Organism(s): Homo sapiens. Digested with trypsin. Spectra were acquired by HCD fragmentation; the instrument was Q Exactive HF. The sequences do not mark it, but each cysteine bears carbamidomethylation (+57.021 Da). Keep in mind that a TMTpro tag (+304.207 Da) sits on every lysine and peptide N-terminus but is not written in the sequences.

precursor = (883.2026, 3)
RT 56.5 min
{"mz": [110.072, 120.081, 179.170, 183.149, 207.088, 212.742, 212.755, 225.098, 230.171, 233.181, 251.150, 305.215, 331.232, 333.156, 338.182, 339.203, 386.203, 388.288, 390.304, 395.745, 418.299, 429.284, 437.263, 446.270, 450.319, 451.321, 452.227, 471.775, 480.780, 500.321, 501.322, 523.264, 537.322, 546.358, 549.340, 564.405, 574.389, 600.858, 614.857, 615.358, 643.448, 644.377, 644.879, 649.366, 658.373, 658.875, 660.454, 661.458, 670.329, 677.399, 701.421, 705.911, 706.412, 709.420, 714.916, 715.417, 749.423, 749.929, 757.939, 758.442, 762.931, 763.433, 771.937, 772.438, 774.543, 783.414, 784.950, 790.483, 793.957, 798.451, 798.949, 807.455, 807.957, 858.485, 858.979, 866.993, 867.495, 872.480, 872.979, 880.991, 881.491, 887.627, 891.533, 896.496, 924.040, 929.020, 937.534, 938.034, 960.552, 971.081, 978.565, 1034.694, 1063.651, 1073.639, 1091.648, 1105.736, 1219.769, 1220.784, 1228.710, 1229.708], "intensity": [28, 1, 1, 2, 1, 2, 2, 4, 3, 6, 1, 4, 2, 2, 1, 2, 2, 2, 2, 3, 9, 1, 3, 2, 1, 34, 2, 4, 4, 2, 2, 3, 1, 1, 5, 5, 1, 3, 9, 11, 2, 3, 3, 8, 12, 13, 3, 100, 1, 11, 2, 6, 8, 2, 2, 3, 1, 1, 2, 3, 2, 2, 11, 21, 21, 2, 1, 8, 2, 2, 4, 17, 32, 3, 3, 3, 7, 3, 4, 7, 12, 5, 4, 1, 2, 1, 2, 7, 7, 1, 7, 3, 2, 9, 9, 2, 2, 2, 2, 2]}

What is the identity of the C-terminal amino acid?
Lysine, written K.

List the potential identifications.
LMQITSLHSLNAFLLPIK
ID confidence: 0.99
Runners-up: none found

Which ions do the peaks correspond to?
110.072 is immonium H, 120.081 is immonium F, 207.088 is int. HS-18, 225.098 is int. HS, 251.150 is int. LH, 305.215 is cleaved tag, 331.232 is y3^2, 333.156 is int. NAF, 338.182 is int. SLH, 386.203 is int. SLNA, 390.304 is a1, 418.299 is b1, 451.321 is y1, 452.227 is int. HSLN, 549.340 is b2, 564.405 is y2, 614.857 is b8^2, 615.358 is b8^2 isotope, 643.448 is y3-18, 649.366 is b9-18^2, 658.373 is b9^2, 658.875 is b9^2 isotope, 661.458 is y3, 677.399 is b3, 705.911 is b10-18^2, 706.412 is b10-18^2 isotope, 714.916 is b10^2, 715.417 is b10^2 isotope, 762.931 is b11-18^2, 763.433 is b11-18^2 isotope, 771.937 is b11^2, 774.543 is y4, 790.483 is b4, 798.451 is b12-18^2, 798.949 is b12-17^2, 807.455 is b12^2, 872.480 is b13-17^2, 872.979 is b13-17^2 isotope, 880.991 is b13^2, 881.491 is b13^2 isotope, 887.627 is y5, 891.533 is b5, 929.020 is b14-17^2, 937.534 is b14^2, 960.552 is b6-18, 978.565 is b6, 1034.694 is y6, 1063.651 is a7, 1073.639 is b7-18, 1091.648 is b7, 1105.736 is y7, 1219.769 is y8, 1228.710 is b8, 1229.708 is b8 isotope

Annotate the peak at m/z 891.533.
Ion b5 is the peak at m/z 891.533: the first 5 residues (LMQIT), charge 1+.

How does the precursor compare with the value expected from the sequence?
Computed m/z 883.2003, giving +2.6 ppm error.

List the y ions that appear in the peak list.
y1, y2, y3, y4, y5, y6, y7 and y8.